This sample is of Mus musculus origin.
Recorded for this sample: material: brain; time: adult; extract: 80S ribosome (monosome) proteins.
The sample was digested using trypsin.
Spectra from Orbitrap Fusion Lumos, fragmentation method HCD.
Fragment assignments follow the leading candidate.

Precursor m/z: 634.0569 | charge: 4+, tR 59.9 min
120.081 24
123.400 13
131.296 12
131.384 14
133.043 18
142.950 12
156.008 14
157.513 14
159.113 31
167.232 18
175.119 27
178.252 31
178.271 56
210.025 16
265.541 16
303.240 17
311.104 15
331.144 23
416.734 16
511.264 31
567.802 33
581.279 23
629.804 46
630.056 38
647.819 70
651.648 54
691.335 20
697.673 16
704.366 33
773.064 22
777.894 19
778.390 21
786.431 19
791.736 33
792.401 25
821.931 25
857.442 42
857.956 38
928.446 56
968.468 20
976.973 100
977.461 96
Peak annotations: 175.119 is y1; 511.264 is y8++; 567.802 is y9++; 647.819 is y10++; 704.366 is y11++; 777.894 is y12++; 928.446 is y15++; 976.973 is y16++; 651.648 is y16+++; 791.736 is y20+++; 331.144 is b3; 581.279 is b5; 968.468 is y16-NH3++; 133.043 is a1; 629.804 is parent-NH3++++; 120.081 is Imm-F; 630.056 is parent-NH3++++ 13C; 778.390 is y12++ 13C
Interpretation: C[+57.0215]GILHPGEDFLC[+57.0215]LEGKDFNRR
Certainty: very strong, 99%
PTMs: carbamidomethylation on C1 and carbamidomethylation on C12
Theoretical neutral mass: 2532.2002 Da
Error: -0.7 ppm
Explained intensity: 53%
Precursor neutral mass: 2532.198 Da
Stretches of unproven order: G2-I3, L4-H5, G7-D9, E14-R20